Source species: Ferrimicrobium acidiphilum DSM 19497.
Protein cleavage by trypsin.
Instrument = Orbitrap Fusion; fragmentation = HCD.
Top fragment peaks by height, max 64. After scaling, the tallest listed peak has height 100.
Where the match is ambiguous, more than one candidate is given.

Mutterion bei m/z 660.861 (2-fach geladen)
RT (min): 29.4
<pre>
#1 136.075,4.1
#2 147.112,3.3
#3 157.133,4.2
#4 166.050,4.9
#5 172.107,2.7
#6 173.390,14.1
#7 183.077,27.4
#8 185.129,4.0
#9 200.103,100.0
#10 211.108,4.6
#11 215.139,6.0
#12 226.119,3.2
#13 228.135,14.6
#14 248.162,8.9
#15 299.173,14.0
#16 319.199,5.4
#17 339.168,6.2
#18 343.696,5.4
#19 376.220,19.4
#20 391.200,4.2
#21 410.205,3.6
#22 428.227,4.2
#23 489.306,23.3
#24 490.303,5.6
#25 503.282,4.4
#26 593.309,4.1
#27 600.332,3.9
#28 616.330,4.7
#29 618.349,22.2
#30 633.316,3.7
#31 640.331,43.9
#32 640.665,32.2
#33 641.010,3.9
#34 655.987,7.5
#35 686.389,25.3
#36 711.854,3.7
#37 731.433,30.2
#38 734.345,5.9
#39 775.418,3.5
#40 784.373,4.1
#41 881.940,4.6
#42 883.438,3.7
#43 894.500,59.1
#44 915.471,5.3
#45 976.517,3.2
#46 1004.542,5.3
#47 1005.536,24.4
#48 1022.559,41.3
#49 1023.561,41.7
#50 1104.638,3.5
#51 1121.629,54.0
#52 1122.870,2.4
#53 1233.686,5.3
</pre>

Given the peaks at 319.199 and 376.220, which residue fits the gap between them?
Gap of 57.021 observed, consistent with residue mass 57.021 for glycine (G).

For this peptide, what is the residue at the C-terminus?
Lysine (K)

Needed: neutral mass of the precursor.
First m/z − 1.00728, then × 2: 1319.707 Da.

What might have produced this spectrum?
AQVQYLELGATK
Probability correct: 0.99

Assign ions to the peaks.
136.08 → immonium Y
147.11 → y1
172.11 → a2
183.08 → b2-NH3
200.10 → b2
228.14 → int QV
248.16 → y2
299.17 → b3
319.20 → y3
376.22 → y4
391.20 → int VQY
410.21 → b4-NH3
489.31 → y5
600.33 → y6-H2O
618.35 → y6
731.43 → y7
894.50 → y8
1004.54 → y9-H2O
1005.54 → y9-NH3
1022.56 → y9
1023.56 → y9 iso1
1121.63 → y10